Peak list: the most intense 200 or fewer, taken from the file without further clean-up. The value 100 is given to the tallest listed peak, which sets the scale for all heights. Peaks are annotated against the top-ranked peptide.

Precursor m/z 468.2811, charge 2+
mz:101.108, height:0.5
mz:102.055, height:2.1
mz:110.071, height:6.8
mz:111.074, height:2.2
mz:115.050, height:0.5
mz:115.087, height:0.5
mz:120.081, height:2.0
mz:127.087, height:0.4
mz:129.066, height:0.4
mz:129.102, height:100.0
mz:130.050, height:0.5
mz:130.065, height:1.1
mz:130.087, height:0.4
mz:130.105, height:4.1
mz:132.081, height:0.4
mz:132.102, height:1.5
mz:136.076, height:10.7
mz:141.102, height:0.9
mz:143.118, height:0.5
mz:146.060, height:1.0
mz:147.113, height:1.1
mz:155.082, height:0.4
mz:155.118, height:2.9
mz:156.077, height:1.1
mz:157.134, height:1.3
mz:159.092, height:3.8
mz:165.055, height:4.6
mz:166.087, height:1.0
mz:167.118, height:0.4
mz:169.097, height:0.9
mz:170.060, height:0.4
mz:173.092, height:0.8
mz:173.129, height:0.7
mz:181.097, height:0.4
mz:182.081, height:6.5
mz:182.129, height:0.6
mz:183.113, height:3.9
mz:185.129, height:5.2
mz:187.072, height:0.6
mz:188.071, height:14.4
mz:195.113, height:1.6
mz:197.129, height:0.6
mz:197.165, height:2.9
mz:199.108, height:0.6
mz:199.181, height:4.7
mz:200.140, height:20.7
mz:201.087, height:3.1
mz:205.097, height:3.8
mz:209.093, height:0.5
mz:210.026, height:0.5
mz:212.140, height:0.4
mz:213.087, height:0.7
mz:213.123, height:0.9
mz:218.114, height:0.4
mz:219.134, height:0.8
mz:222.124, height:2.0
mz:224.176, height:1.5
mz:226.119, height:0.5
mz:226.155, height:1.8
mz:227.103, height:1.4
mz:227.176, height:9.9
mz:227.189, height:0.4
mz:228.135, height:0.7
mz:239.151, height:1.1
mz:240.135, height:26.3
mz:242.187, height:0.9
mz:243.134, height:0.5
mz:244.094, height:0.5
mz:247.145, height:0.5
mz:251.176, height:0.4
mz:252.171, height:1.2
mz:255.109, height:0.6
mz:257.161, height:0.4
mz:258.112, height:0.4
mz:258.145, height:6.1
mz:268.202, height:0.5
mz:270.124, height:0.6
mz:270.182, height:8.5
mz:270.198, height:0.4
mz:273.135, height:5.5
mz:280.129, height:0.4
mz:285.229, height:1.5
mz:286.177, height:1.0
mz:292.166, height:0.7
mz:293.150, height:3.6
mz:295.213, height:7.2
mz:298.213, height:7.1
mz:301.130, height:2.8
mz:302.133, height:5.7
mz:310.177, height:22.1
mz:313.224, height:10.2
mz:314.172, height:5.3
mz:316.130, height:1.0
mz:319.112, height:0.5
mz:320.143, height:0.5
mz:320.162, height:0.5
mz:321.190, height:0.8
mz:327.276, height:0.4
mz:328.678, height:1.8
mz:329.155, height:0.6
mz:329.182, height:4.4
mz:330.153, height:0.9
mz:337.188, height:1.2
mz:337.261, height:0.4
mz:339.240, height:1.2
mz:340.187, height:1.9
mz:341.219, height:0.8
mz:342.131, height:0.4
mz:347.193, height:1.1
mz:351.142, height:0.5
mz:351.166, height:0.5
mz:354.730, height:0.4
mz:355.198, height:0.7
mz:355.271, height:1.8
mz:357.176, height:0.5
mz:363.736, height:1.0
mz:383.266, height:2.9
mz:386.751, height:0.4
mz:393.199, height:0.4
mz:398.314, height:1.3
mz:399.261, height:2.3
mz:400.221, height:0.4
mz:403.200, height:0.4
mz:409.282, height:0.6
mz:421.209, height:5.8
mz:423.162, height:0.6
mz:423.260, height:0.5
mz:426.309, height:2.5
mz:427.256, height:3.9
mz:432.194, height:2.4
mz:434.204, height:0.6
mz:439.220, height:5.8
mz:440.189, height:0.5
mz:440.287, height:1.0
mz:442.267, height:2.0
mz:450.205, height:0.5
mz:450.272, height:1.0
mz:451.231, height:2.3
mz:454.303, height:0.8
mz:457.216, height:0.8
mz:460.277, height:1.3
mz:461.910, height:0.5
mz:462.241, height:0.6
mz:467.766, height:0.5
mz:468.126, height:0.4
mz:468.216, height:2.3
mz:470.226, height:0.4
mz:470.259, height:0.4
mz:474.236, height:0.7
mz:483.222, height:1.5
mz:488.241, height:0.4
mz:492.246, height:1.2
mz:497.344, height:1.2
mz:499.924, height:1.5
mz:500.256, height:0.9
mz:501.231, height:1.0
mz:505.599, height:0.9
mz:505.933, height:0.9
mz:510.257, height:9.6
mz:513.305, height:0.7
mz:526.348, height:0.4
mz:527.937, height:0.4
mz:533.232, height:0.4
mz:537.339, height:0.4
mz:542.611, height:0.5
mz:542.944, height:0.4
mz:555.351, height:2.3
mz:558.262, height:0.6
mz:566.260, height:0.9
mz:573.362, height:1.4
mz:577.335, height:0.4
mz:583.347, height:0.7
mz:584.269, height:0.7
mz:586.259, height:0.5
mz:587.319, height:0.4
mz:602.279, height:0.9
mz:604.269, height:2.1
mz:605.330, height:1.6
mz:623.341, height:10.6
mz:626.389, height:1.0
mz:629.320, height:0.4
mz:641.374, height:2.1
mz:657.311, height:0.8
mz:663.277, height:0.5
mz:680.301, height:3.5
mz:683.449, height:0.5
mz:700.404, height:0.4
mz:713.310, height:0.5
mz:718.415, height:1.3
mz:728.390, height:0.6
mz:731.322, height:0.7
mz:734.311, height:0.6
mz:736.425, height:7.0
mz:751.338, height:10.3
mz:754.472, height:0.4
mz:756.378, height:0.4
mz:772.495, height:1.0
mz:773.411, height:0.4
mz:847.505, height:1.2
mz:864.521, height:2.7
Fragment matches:
  101.108 immonium K
  102.055 immonium E
  136.076 immonium Y
  182.081 y1
  182.129 b2-H2O
  183.113 b2-NH3
  200.140 b2
  285.229 a3
  292.166 y2-H2O
  293.150 y2-NH3
  295.213 b3-H2O
  298.213 int ILA
  310.177 y2
  313.224 b3
  314.172 int LAE
  329.182 int AEK
  355.271 int KIL
  398.314 a4
  409.282 b4-NH3
  421.209 y3-H2O
  426.309 b4
  427.256 int ILAE
  439.220 y3
  442.267 int LAEK
  492.246 y4-H2O
  497.344 b5
  510.257 y4
  605.330 y5-H2O
  623.341 y5
  626.389 b6
  718.415 y6-H2O
  736.425 y6
  864.521 y7
Rank 1: AKILAEKY - 0.99
Modifications: none
Calculated monoisotopic mass: 934.5488 Da
Matched intensity: 32%
Bond coverage: 7 of 7
Source protein: Elongation factor 2 (eef-2, P29691)
Position in protein: 626-633
Taxon: Caenorhabditis elegans
Measured neutral mass: 934.548 Da

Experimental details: Source organism: Caenorhabditis elegans. Conditions of this sample: strain: syp-4::ha(ie29); gfp::cosa-1(meIs8); genotype: HA-tagged SYP-4, GFP-tagged COSA-1; material: meiotic nuclei from germline; time: young adult (48 hours after L1); medium: peptone-enriched nematode growth medium with E. coli OP50; treatment: bait: anti-HA antibody (SYP-4::HA); extract: anti-HA immunoprecipitation, in-gel digestion. Cleaved with chymotrypsin.